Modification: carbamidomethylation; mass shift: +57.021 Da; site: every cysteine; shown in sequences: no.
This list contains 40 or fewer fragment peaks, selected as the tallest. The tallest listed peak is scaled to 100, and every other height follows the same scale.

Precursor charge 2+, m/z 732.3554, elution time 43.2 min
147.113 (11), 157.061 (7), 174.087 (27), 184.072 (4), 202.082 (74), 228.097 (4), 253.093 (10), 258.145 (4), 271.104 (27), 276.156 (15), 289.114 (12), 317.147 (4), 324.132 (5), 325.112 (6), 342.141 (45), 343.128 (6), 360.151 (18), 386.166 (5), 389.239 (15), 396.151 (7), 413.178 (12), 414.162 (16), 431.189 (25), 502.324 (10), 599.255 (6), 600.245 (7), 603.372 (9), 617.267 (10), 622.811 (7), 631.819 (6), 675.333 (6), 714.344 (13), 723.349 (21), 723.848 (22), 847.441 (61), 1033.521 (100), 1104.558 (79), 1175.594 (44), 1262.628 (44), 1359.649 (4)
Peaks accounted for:
mz,ion
147.113,y1
174.087,a2
184.072,b2-H2O
202.082,b2
258.145,y2-H2O
271.104,b3-H2O
276.156,y2
289.114,b3
317.147,int(SSAA)
342.141,b4-H2O
343.128,b4-NH3
360.151,b4
389.239,y3
413.178,b5-H2O
414.162,b5-NH3
431.189,b5
502.324,y4
599.255,b6-H2O
600.245,b6-NH3
603.372,y5
617.267,b6
622.811,y11-H2O^2
631.819,y11^2
675.333,y12^2
723.349,precursor-H2O^2
723.848,precursor-NH3^2
847.441,y7
1033.521,y8
1104.558,y9
1175.594,y10
1262.628,y11
Best candidate: NSSAAWDETLLEK (99%)
PTMs: none | Precursor error: +1.5 ppm | Taxon: Homo sapiens | Neutral mass: 1462.696 Da

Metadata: The specimen is from Homo sapiens. Protein cleavage by trypsin. Fragmentation | HCD.